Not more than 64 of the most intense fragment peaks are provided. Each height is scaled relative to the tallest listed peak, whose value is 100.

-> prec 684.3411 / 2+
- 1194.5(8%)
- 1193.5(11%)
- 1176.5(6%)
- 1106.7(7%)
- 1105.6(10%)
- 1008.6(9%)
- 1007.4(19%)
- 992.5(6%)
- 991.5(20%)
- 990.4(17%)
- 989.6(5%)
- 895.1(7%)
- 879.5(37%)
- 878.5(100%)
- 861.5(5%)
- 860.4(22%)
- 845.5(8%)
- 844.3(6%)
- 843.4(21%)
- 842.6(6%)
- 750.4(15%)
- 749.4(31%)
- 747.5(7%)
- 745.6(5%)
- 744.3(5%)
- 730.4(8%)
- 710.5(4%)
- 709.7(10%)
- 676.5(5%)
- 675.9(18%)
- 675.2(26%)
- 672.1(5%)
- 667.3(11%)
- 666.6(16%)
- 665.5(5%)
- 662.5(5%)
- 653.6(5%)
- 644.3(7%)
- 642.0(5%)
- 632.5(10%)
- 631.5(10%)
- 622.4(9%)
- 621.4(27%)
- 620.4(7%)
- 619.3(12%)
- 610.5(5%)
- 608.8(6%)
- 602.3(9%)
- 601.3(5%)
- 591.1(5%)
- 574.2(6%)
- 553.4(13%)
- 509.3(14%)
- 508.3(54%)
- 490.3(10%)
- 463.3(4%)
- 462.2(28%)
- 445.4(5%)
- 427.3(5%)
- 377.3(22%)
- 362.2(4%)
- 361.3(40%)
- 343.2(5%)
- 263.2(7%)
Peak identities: y2 361.3 | y3 508.3 | y4 621.4 | y5 749.4 | y6 878.5 | y7 991.5 | y8 1105.6 | y8++ 553.4 | b2 263.2 | b3 377.3 | b5 619.3 | b7 860.4 | b8 1007.4 | b9 1193.5 | y2-H2O 343.2 | b5-H2O 601.3 | b7-H2O 842.6 | b7-NH3 843.4 | b8-H2O 989.6 | b8-NH3 990.4 | b9-NH3 1176.5 | a4 462.2 | b4 or y3-H2O 490.3 | precursor-H2O++ 675.2 | y2 isotope 362.2 | y3 isotope 509.3 | y4 isotope 622.4 | y5 isotope 750.4 | b7-NH3 isotope 844.3 | y6 isotope 879.5 | y7 isotope 992.5 | b8 isotope 1008.6 | y8 isotope 1106.7 | b9 isotope 1194.5
Candidates:
1. FDNIEQLFWR [99%]
PTMs: none
Molecular formula: C65H90N16O17
Theoretical neutral mass: 1366.6670 Da
Precursor error: +0.5 ppm
Intensity explained: 75%

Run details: The study covers Bathymodiolus thermophilus and Bathymodiolus azoricus. The digesting enzyme was trypsin. The fragment scans are low resolution (about ±0.5 m/z).